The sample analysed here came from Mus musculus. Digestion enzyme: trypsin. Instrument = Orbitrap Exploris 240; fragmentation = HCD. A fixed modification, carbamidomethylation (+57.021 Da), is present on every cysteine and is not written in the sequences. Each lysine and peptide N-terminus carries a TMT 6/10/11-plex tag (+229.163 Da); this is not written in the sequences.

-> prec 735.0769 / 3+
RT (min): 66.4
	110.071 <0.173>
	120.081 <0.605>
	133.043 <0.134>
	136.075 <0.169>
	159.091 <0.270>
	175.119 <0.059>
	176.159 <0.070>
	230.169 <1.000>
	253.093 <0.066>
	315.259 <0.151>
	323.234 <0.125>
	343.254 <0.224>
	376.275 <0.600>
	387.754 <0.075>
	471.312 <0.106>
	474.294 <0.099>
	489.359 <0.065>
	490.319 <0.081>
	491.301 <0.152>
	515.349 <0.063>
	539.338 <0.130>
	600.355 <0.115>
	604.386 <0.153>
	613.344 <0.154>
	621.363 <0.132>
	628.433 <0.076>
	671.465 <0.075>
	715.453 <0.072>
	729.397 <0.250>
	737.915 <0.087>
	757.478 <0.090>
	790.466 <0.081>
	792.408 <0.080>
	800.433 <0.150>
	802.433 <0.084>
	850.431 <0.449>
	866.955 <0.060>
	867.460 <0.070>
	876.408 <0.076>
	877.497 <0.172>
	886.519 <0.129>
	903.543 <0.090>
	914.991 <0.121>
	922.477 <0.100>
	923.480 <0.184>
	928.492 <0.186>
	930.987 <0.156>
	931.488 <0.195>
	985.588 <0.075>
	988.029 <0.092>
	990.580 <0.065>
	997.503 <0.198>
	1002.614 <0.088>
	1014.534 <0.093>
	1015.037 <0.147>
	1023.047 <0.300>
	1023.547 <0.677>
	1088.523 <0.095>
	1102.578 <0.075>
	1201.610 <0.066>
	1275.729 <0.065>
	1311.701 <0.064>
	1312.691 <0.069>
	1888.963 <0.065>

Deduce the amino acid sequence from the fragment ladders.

A neutral mass of 2202.209 Da follows from the precursor at m/z 735.0769 with charge 3+.

y ladder from the C-terminus, baseline water + proton = 19.018:
y1 376.275: +357.257 = K(+229.16)
y? 903.543: +527.268 = a gap (residues unknown)
y? 1002.614: +99.071 = V
y? 1275.729: +273.115 = tentatively C(+57.02) + L/I, or S + W, order unknown
From the last y ion to the whole peptide (MH+): 927.49 = a gap (residues unknown)

b series from the N-terminal end, starting value H+ (1.007):
b1 343.254: +342.247 = L/I with the terminal +229.16
b2 471.312: +128.058 = Q
b3 600.355: +129.043 = E
b4 729.397: +129.042 = E
b5 800.433: +71.036 = A
b6 928.492: +128.059 = Q
b7 1088.523: +160.031 = C(+57.02)
b8 1201.610: +113.087 = L/I

These steps get as far as LQEEAQCLV(527.268 Da)K, leaving the gaps open. Each L may be isoleucine.

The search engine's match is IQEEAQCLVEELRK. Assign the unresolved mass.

The gap of 527.268 is EELR, calculated 527.270.
Its calculated mass is 2202.208 Da, and the precursor gives 2202.209.

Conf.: near certain
Matched peaks: 376.275 (y(1)), 323.234 (y(3)++), 387.754 (y(4)++), 903.543 (y(5)), 1002.614 (y(6)), 1275.729 (y(8)), 737.915 (y(10)++), 802.433 (y(11)++), 866.955 (y(12)++), 930.987 (y(13)++), 343.254 (b(1)), 471.312 (b(2)), 600.355 (b(3)), 729.397 (b(4)), 800.433 (b(5)), 928.492 (b(6)), 1088.523 (b(7)), 1201.610 (b(8)), 515.349 (y(2)-NH3), 628.433 (y(3)-NH3), 757.478 (y(4)-NH3), 886.519 (y(5)-NH3), 985.588 (y(6)-NH3), 922.477 (y(13)-NH3++), 315.259 (a(1)), 133.043 (immonium C(cam)), 230.169 (cleaved tag), 867.460 (y(12)++ isotope), 931.488 (y(13)++ isotope)